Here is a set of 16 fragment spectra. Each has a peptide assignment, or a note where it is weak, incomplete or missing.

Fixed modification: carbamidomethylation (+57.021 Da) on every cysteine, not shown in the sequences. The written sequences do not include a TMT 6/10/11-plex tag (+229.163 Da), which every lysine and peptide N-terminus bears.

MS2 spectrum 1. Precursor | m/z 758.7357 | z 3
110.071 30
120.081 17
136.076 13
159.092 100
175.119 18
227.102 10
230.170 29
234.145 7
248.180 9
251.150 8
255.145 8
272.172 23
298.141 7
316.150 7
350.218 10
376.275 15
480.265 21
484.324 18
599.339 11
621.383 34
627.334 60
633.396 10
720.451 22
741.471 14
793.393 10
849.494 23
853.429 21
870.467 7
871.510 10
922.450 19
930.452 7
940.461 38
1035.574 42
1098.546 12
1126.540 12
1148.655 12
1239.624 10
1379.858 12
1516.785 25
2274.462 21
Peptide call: SYFPESWLWEVHLVPR
How sure: 0.99
Peaks accounted for:
ion	m/z
Imm-H	110.071
Imm-F	120.081
Imm-Y	136.076
Imm-W	159.092
y1	175.119
PE internal	227.102
whole tag	230.170
HL internal	251.150
y2-NH3	255.145
y2	272.172
VHL internal	350.218
b2	480.265
y4	484.324
a3	599.339
y5	621.383
b3	627.334
y6	720.451
y7	849.494
b5	853.429
b6-H2O	922.450
b6	940.461
y8	1035.574
a7	1098.546
b7	1126.540
y9	1148.655
b8	1239.624

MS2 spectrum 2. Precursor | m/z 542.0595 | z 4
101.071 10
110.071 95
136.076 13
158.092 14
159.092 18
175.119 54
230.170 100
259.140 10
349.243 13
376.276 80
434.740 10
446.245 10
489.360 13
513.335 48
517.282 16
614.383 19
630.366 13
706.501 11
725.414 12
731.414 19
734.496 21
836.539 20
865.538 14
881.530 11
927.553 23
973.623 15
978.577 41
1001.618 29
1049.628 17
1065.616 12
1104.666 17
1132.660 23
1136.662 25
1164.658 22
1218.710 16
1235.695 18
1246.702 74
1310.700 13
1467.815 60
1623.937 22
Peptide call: FKM[+15.9949]PSMNIQTHK
How sure: 0.80
Lower-ranked matches: FKMPSM[+15.9949]NIQTHK, 0.15
Peaks accounted for under the best match:
ion	m/z
Imm-Q	101.071
Imm-H	110.071
whole tag	230.170
a1	349.243
y1	376.276
y2	513.335
y3	614.383
a2	706.501
y4-NH3	725.414
b2	734.496
b3	881.530
b4	978.577
b5-CH4SO	1001.618
b5	1065.616
b6-CH4SO	1132.660
b7-CH4SO	1246.702
b7	1310.700

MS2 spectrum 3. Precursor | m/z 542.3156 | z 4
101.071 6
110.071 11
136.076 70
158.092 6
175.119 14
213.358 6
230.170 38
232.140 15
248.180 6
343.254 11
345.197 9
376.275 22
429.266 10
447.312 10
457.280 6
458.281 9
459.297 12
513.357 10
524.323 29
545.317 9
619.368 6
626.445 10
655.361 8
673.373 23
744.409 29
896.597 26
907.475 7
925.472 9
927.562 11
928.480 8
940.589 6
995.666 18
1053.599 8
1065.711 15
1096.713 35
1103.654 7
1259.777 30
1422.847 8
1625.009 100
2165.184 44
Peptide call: DISQAYYTVYKK
How sure: 0.99
Peaks accounted for:
ion	m/z
Imm-Q	101.071
Imm-Y	136.076
whole tag	230.170
b1	345.197
y1	376.275
b2	458.281
b3	545.317
b4-H2O	655.361
b4	673.373
b5	744.409
y3	896.597
b6	907.475
y4	995.666
y5	1096.713
y6	1259.777
y7	1422.847

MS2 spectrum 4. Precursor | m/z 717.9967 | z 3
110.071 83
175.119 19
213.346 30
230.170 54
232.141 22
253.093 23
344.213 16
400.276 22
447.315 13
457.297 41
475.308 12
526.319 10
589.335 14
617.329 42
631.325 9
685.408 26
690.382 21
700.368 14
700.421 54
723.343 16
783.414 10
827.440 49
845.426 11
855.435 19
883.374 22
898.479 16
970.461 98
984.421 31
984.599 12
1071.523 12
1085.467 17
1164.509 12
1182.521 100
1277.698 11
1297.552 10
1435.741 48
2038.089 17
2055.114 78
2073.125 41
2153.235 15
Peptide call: NLCTHDPTTCSFQEGR
How sure: 0.99
Peaks accounted for:
ion	m/z
Imm-H	110.071
y1	175.119
whole tag	230.170
y2	232.141
HD internal	253.093
b1	344.213
b2	457.297
a3	589.335
b3	617.329
b4-H2O	700.368
y6	723.343
a5	827.440
b5	855.435
y7	883.374
b6	970.461
y8	984.421
y9	1085.467
y10-H2O	1164.509
y10	1182.521
y11	1297.552

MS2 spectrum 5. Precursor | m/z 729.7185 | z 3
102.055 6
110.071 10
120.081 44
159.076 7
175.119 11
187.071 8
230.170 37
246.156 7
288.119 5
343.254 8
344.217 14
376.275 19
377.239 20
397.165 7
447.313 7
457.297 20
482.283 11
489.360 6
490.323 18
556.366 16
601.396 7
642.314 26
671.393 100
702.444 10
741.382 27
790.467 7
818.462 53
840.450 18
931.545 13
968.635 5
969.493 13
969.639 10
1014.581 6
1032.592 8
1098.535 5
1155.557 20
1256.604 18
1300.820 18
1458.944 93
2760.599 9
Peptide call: NLVDFLTGEEVVCHVAR
How sure: 0.99
Peaks accounted for:
ion	m/z
Imm-E	102.055
Imm-H	110.071
Imm-F	120.081
TG internal	159.076
y1	175.119
GE internal	187.071
whole tag	230.170
y2	246.156
TGE internal	288.119
b1	344.217
VCH internal	397.165
b2	457.297
y4	482.283
b3	556.366
y5	642.314
b4	671.393
y6	741.382
a5	790.467
b5	818.462
y7	840.450
b6	931.545
y8	969.493
b7-H2O	1014.581
b7	1032.592
y9	1098.535
y10	1155.557
y11	1256.604

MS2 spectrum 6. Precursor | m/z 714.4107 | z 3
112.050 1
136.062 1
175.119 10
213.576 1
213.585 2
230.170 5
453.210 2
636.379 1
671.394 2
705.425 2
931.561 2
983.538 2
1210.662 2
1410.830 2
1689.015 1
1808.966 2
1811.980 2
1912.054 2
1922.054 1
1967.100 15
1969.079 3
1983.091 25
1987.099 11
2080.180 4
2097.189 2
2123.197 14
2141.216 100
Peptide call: KQSEGLTKEYDR
How sure: 0.90
Peaks accounted for:
ion	m/z
y1	175.119
whole tag	230.170
y3	453.210
b4	931.561
y8	1210.662
b9	1689.015
b11	1967.100
prec	2141.216

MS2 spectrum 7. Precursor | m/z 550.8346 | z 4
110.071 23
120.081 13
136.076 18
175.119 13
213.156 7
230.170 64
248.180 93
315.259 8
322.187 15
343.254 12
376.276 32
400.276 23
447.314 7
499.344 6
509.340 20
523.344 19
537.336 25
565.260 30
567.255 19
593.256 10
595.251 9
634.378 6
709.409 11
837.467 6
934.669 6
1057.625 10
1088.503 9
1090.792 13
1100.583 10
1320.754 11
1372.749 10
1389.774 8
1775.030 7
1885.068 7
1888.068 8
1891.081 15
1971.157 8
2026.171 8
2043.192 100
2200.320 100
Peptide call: MEASYLADKKK
How sure: 0.60
Peaks accounted for:
ion	m/z
Imm-Y	136.076
whole tag	230.170
y1	376.276
y3	1090.792
prec	2200.320

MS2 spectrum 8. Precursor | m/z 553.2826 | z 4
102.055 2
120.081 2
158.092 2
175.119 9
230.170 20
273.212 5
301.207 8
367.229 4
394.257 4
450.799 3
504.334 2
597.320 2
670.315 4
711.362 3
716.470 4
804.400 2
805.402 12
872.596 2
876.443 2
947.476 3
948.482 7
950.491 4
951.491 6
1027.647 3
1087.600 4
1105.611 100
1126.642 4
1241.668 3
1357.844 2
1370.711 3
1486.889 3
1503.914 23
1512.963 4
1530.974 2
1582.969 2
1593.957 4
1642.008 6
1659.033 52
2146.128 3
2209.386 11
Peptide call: HTENEEDKVSSSSFR
How sure: 0.90
Peaks accounted for:
ion	m/z
Imm-E	102.055
Imm-F	120.081
y1-NH3	158.092
y1	175.119
whole tag	230.170
b1	367.229
b3	597.320
y6	670.315
b4	711.362
y8	1126.642
y9	1241.668
y10	1370.711

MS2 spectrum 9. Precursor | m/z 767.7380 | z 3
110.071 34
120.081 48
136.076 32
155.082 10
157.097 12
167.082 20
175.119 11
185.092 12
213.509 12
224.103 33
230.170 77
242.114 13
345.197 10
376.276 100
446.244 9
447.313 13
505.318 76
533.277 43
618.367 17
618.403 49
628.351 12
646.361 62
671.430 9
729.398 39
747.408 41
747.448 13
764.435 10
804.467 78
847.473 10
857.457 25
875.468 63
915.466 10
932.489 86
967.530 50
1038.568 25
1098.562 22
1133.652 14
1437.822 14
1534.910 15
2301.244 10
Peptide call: DTSITQGPSFAYGELEK
How sure: 0.99
Peaks accounted for:
ion	m/z
Imm-F	120.081
Imm-Y	136.076
GP internal	155.082
PS-CO internal	157.097
PS-H2O internal	167.082
PS internal	185.092
GPS-H2O internal	224.103
whole tag	230.170
GPS internal	242.114
b1	345.197
y1	376.276
b2	446.244
y2	505.318
b3	533.277
a4	618.367
y3	618.403
b4-H2O	628.351
b4	646.361
b5-H2O	729.398
b5	747.408
y4	747.448
y5	804.467
a6	847.473
b6-H2O	857.457
b6	875.468
b7-NH3	915.466
b7	932.489
y6	967.530
y7	1038.568
b9-H2O	1098.562

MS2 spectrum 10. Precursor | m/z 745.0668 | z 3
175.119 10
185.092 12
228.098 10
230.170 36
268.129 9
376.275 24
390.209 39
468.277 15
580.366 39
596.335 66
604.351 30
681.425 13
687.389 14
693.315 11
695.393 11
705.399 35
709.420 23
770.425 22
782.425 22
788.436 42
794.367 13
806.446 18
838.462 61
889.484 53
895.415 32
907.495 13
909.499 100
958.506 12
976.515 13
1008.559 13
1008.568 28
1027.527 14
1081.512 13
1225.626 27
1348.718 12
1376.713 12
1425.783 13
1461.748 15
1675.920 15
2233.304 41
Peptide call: THQIEAVPTSSASDGFK
How sure: 0.99
Peaks accounted for:
ion	m/z
whole tag	230.170
y1	376.275
b2	468.277
y3	580.366
b3	596.335
a4	681.425
y4	695.393
b4	709.420
y5	782.425
b5	838.462
b6	909.499
b7	1008.568
y8	1027.527
y10	1225.626

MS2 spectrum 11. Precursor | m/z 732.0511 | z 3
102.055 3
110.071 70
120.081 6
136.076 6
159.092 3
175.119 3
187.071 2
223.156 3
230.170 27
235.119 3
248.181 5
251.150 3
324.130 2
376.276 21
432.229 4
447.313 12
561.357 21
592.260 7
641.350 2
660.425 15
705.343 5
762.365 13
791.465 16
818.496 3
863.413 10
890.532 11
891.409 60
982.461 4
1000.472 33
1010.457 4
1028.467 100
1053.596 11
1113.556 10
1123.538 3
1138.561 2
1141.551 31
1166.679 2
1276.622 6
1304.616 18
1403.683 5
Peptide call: SDCLGEHLYVMVNAK
How sure: 0.99
Peaks accounted for:
ion	m/z
Imm-E	102.055
Imm-H	110.071
Imm-Y	136.076
GE internal	187.071
HL-CO internal	223.156
whole tag	230.170
HL internal	251.150
GEH internal	324.130
y1	376.276
b2	432.229
y2	447.313
y3	561.357
b3	592.260
y4	660.425
b4	705.343
b5	762.365
y5	791.465
a6	863.413
y6	890.532
b6	891.409
a7	1000.472
b7-H2O	1010.457
b7	1028.467
y7	1053.596
a8	1113.556
b8-H2O	1123.538
b8	1141.551
y8	1166.679
a9	1276.622
b9	1304.616
b10	1403.683

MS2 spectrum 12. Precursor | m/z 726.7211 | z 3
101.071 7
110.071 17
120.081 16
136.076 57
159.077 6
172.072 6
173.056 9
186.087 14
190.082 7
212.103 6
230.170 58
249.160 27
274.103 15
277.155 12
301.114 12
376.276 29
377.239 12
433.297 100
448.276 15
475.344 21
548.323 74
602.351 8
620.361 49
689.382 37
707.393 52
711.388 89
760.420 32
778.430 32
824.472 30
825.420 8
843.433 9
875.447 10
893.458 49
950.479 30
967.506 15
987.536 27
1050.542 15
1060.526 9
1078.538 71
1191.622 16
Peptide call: FATASADGQIYIYDGK
How sure: 0.99
Peaks accounted for:
ion	m/z
Imm-Q	101.071
Imm-F	120.081
Imm-Y	136.076
AS internal	159.077
DG internal	173.056
GQ internal	186.087
whole tag	230.170
IY-CO internal	249.160
SAD internal	274.103
IY internal	277.155
DGQ internal	301.114
y1	376.276
b1	377.239
y2	433.297
b2	448.276
y3	548.323
b4-H2O	602.351
b4	620.361
b5-H2O	689.382
b5	707.393
y4	711.388
b6-H2O	760.420
b6	778.430
y5	824.472
b7-H2O	875.447
b7	893.458
b8	950.479
y6	987.536
a9	1050.542
b9-H2O	1060.526
b9	1078.538
b10	1191.622

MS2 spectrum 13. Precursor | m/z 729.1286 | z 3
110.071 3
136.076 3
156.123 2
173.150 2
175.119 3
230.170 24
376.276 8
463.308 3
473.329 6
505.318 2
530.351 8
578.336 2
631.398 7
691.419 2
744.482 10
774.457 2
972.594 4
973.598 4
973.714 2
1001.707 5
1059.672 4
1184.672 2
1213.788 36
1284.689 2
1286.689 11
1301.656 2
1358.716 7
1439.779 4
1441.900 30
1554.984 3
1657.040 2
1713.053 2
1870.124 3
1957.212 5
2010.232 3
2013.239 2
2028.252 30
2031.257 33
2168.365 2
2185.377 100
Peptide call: GKKPDIDITGPK
How sure: 0.99
Peaks accounted for:
ion	m/z
whole tag	230.170
y1	376.276
y2	473.329
y3	530.351
y4	631.398
y5	744.482
y7	972.594
y7 iso1	973.598
a3	973.714
b3	1001.707
y9	1184.672
b5	1213.788
b7	1441.900
b8	1554.984
b10	1713.053
prec	2185.377

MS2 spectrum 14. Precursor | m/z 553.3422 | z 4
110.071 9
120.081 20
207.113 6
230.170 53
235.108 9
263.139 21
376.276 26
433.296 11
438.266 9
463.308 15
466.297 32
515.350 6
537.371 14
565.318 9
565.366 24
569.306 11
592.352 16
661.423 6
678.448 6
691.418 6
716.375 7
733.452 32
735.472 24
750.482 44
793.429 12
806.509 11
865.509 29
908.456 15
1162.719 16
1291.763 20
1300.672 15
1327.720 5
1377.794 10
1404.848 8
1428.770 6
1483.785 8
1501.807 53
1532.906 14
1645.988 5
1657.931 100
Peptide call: HVVLGAIENKVESK
How sure: 0.99
Peaks accounted for:
ion	m/z
Imm-H	110.071
whole tag	230.170
y1	376.276
y2	463.308
b2	466.297
a3	537.371
b3	565.366
y3	592.352
b4	678.448
y4	691.418
b5	735.472
b6	806.509
y6	1162.719
y7	1291.763
y8	1404.848
y10	1532.906
y11	1645.988

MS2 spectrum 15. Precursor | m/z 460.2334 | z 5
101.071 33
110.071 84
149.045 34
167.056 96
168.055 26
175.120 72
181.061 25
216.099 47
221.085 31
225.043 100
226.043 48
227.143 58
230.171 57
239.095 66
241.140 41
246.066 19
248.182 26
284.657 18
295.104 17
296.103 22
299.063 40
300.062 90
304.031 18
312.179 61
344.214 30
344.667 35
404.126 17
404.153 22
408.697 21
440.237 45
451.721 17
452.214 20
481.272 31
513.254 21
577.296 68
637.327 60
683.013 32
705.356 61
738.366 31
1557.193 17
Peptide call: GGHSSPASSDKNSNSNHR
How sure: 0.90
Peaks accounted for:
ion	m/z
Imm-H	110.071
y1	175.120
whole tag	230.171
b3^2	241.140
b4^2	284.657
y2	312.179
b2	344.214
b3	481.272
y4	513.254
b5-H2O	637.327

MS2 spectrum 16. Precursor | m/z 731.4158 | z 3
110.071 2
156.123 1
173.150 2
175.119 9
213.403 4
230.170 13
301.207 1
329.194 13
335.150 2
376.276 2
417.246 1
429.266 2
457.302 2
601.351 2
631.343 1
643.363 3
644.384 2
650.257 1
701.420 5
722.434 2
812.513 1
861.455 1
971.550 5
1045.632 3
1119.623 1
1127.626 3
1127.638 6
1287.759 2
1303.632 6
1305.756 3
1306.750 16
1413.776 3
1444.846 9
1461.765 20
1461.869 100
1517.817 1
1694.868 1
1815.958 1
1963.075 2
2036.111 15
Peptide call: AQMASAGQGKEEAVK
How sure: 0.90
Peaks accounted for:
ion	m/z
whole tag	230.170
b1	301.207
y1	376.276
b2	429.266
b4	631.343
b11	1517.817

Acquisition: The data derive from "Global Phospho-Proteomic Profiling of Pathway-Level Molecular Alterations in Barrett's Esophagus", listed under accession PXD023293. The sample was obtained from Homo sapiens. Digestion of the proteins employed trypsin. MS used: Q Exactive HF-X. Processing: isotope clusters collapsed and converted to charge 1; other peaks left as measured.